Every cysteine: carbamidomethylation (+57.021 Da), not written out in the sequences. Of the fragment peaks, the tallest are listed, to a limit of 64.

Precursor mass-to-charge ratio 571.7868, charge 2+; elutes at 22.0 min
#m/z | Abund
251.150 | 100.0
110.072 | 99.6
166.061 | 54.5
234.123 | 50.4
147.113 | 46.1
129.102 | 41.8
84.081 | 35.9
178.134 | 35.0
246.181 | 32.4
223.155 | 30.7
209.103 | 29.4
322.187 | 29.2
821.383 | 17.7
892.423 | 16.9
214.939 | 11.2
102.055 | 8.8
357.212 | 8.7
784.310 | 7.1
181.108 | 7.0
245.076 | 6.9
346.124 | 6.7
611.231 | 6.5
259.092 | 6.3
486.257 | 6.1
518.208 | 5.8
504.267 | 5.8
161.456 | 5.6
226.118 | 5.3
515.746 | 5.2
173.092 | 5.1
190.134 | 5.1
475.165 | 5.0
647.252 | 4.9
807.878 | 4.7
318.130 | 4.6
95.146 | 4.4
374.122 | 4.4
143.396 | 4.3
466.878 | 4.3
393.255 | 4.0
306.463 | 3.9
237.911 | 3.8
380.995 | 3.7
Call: LHATTDEEVK (prob. 0.99)
Monoisotopic mass: 1141.5615 Da; Precursor mass error: -2.2 ppm; Share of listed intensity explained: 71%; Backbone bonds with an ion: 5 of 9; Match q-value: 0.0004; Protein's organism: Saccharomyces cerevisiae; Residues whose order the peaks leave open: L1-H2, T4-D6
Peak annotations: {"84.081": "imm K-17", "102.055": "imm E", "110.072": "imm H", "129.102": "y1-18", "147.113": "y1", "173.092": "internal AT", "181.108": "internal HA-28", "209.103": "internal HA", "223.155": "a2", "245.076": "internal DE", "246.181": "y2", "251.150": "b2", "259.092": "internal EE", "318.130": "internal TTD", "322.187": "b3", "346.124": "internal TDE", "357.212": "y3-18", "374.122": "internal DEE", "475.165": "internal TDEE", "486.257": "y4-18", "504.267": "y4", "821.383": "y7", "892.423": "y8"}

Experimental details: The material is from Saccharomyces cerevisiae. Digestion of the proteins employed trypsin. The instrument used was Q Exactive HF.